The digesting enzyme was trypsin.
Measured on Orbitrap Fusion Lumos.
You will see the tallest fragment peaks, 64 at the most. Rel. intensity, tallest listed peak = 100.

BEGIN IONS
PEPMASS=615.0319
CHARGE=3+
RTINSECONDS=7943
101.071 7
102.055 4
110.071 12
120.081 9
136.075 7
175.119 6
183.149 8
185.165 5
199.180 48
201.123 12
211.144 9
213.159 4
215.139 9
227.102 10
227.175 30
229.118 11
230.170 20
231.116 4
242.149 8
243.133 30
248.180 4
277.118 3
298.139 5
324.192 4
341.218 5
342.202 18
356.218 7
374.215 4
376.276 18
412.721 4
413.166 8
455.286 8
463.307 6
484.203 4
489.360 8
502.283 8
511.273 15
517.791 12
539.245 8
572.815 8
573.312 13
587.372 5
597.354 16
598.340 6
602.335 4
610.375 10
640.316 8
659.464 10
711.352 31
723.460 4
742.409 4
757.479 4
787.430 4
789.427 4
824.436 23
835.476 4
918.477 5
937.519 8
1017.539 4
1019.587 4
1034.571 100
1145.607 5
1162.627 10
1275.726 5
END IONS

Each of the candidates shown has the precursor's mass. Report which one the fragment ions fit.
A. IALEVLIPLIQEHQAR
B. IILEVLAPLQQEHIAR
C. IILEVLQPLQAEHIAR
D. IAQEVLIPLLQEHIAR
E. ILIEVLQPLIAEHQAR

Option E, ILIEVLQPLIAEHQAR. Matched fragment ions of the b and y series: 4 for A, 4 for B, 9 for C, 1 for D and 12 for E.

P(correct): 99%
Marked peaks: immonium Q 101.071, immonium E 102.055, immonium H 110.071, y1 175.119, internal PL-CO 183.149, internal VL-CO 185.165, a2 199.180, internal EV-CO 201.123, internal PL 211.144, internal VL 213.159, internal IE-CO 215.139, b2 227.175, internal EV 229.118, internal LQ 242.149, internal IE 243.133, internal IEV-H2O 324.192, internal VLQ 341.218, internal IEV 342.202, internal LIE 356.218, y3 374.215, y7^2 412.721, internal LIEV 455.286, y4 511.273, y9^2 517.791, y10-H2O^2 572.815, y5 640.316, y6 711.352, y7 824.436, y8 937.519, y9-NH3 1017.539, y9 1034.571, y10-NH3 1145.607, y10 1162.627